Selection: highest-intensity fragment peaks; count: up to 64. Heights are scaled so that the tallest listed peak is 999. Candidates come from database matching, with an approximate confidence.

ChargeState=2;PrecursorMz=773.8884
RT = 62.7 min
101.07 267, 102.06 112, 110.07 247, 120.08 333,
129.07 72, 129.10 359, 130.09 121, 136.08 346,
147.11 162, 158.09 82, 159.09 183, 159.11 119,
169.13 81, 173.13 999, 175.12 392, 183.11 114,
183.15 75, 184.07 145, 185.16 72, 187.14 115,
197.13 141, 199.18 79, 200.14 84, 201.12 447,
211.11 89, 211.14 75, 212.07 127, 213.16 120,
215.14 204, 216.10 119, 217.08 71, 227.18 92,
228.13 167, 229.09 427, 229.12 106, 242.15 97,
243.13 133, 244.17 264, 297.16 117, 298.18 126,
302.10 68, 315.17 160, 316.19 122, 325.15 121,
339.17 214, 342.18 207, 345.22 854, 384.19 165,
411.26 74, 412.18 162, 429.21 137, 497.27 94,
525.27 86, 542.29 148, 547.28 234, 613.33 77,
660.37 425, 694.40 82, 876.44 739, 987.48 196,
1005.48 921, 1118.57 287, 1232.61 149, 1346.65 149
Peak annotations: 175.12 y1 +R, 345.22 y3 +GL, 547.28 y5 +SD, 660.37 y6 +L, 876.44 y8 +TD, 1005.48 y9 +E, 1118.57 y10 +L, 1232.61 y11 +N, 1346.65 y12 +N, 201.12 b2 +SI, 315.17 b3 +N, 429.21 b4 +N, 542.29 b5 +L, 158.09 y1-NH3, 987.48 y9-H2O, 183.11 b2-H2O, 297.16 b3-H2O, 412.18 b4-NH3, 525.27 b5-NH3, 173.13 a2, 200.14 internal IN-CO, 215.14 internal LE-CO, 217.08 internal TD, 228.13 internal IN, 229.09 internal NN, 229.12 internal DL, 243.13 internal LE, 342.18 internal INN, 102.06 Imm-E
Likeliest peptide: SINNLETDLSDGLR [confident]
Modified residues: none | Molecular formula: C63H107N19O26 | Calculated mass: 1545.7635 Da | Precursor error: -0.8 ppm | Cleavages seen: 9 of 13 | From protein: Filamin-A (cher, Q9VEN1) | Residues: 35-48 | Protein's organism: Drosophila melanogaster | Residues whose order the peaks leave open: S1-I2, T7-D8, S10-D11, G12-L13

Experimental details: Derived from Drosophila melanogaster. The enzyme used for digestion was trypsin. For these measurements the instrument was Q Exactive and fragmentation was done by HCD.